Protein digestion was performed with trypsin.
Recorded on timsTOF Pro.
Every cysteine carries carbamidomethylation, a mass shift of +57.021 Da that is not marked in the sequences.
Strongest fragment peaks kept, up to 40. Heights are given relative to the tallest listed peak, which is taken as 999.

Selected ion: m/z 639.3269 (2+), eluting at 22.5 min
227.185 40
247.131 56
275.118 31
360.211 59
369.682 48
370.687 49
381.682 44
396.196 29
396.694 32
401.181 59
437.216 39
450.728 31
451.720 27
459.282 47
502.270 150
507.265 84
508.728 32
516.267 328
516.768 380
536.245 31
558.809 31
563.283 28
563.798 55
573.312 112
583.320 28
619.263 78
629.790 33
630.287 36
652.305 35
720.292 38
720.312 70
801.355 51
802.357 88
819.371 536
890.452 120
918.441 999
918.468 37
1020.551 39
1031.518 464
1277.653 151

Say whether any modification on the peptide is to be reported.
Negative.

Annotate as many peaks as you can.
y2+	247.13
y3+	360.21
y4+	459.28
y9+	1020.55
b6+	619.26
b7+	720.31
b8+	819.37
b9+	918.44
b10+	1031.52
b10++	516.27
b8-H2O+	801.36
b8-H2O++	401.18
b9-H2O++	450.73
b10-H2O++	507.27
b11-H2O++	563.80
a9+	890.45
p+	1277.65
b10++ isotope	516.77

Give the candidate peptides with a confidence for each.
GAESHHTVVLID
Chance of being right: 0.99

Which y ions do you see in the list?
y2, y3, y4 and y9.